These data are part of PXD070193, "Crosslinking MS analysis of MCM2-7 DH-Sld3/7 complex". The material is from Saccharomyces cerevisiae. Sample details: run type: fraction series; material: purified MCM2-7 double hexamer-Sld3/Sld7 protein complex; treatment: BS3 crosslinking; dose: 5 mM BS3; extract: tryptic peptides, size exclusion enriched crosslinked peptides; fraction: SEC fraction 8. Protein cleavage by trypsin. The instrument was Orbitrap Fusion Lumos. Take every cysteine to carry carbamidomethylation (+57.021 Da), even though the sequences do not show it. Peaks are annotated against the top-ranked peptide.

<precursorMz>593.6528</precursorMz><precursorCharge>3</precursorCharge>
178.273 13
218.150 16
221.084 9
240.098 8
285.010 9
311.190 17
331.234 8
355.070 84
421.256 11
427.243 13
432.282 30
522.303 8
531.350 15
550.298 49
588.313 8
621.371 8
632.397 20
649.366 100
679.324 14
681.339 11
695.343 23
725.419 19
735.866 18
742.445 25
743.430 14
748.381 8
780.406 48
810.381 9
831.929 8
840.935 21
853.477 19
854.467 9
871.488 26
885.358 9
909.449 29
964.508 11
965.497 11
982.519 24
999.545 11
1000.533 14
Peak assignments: y(2)+ 218.150, y(3)+ 331.234, y(4)+ 432.282, y(5)+ 531.350, y(7)+ 742.445, y(9)+ 999.545, y(13)++ 748.381, b(4)+ 421.256, b(5)+ 550.298, b(6)+ 649.366, b(7)+ 780.406, b(8)+ 909.449, y(7)-NH3+ 725.419, y(8)-NH3+ 853.477, y(8)-NH3++ 427.243, y(9)-NH3+ 982.519, y(15)-NH3++ 831.929, a(5)+ 522.303, a(6)+ 621.371
Match: VAIHEVMEQQT(-h2o)VTIAK
Probability correct: 35%
Lower-ranked matches: VAIHEVME(-h2o)QQTVTIAK (confidence 10%)
These differ only in where the modification sits.